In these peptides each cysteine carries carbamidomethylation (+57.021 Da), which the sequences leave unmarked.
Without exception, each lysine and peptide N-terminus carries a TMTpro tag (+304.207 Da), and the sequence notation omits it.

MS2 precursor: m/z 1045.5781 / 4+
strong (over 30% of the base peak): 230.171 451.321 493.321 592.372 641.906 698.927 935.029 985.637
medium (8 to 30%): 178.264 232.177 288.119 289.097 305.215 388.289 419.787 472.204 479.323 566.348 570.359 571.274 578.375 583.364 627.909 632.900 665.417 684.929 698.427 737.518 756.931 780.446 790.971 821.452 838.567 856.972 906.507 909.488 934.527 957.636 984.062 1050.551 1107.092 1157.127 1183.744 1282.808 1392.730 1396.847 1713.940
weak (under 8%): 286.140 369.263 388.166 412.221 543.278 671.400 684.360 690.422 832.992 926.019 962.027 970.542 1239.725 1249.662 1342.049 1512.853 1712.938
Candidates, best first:
#1 KTFPTVNPSTGEVICQVAEGNKEDVDK - 0.99
PTMs: only the fixed ones
Elemental formula: C158[13C]28H304N38[15N]8O58S
Monoisotopic mass: 4178.2676 Da
Mass error: +3.8 ppm
Backbone bonds with an ion: 22 of 26
Species: Mus musculus
Fragment ions: 698.927 (b7^2+), 493.321 (b3^2+), 592.372 (b5^2+), 451.321 (y1), 641.906 (b6^2+), 935.029 (b12^2+ 13C), 985.637 (b3), 1396.847 (b7), 934.527 (b12^2+), 665.417 (y3), 856.972 (y10^2+), 737.518 (b1), 756.931 (y8^2+), 1050.551 (y13^2+), 305.215 (tag ion), 566.348 (y2), 472.204 (int(PSTGE)), 984.062 (b13^2+), 780.446 (y4), 571.274 (int(PSTGEV)), 1282.808 (b6), 1107.092 (y14^2+), 906.507 (y11^2+), 419.787 (b2^2+), 838.567 (b2), 790.971 (b9^2+), 909.488 (y5), 821.452 (y9^2+), 957.636 (a3), 1183.744 (b5), 289.097 (int(CQ)), 1713.940 (y10 13C), 583.364 (b5-H2O^2+), 632.900 (b6-H2O^2+), 288.119 (int(TGE)), 1712.938 (y10), 1512.853 (y8), 388.166 (int(CQV)), 369.263 (b1^2+), 926.019 (b12-NH3^2+), 286.140 (int(PST)), 970.542 (y12^2+), 412.221 (int(PTVN)), 962.027 (y12-NH3^2+), 671.400 (y6^2+), 1249.662 (y17^2+)

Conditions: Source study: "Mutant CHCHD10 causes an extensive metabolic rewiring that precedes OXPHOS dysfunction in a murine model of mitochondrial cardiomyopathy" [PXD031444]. Material from Mus musculus was analysed. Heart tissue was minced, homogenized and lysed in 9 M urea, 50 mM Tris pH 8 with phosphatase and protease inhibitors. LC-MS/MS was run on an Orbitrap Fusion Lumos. Digestion: trypsin. Instrument: Orbitrap Fusion Lumos (fragmentation by HCD).